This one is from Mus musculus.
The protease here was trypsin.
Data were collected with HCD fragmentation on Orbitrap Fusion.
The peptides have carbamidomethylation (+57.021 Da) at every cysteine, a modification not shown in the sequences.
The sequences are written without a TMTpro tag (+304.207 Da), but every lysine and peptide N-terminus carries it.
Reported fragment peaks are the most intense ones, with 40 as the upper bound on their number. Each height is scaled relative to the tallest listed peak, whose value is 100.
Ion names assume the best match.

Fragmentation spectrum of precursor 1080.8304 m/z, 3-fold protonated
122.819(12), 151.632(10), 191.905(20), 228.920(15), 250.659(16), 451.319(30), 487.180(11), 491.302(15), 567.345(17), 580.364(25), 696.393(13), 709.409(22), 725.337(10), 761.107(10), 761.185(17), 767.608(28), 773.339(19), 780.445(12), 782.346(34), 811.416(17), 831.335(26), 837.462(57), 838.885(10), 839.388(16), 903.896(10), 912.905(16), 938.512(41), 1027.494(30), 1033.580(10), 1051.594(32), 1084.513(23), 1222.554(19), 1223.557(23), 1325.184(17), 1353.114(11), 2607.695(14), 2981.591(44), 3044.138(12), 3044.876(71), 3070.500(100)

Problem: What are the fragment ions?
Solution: 451.319 [y1]; 580.364 [y2]; 709.409 [y3]; 780.445 [y4]; 837.462 [y5]; 938.512 [y6]; 1051.594 [y7]; 567.345 [b2]; 696.393 [b3]; 811.416 [b4]; 1027.494 [b6]; 1084.513 [b7]; 1033.580 [y7-H2O]

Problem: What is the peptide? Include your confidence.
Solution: YVEDTDGS[+79.9663]S[+79.9663]PEDLM[+15.9949]AVLTGAEEK
Chance of being right: 0.90

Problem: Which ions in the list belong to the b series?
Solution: b2, b3, b4, b6 and b7.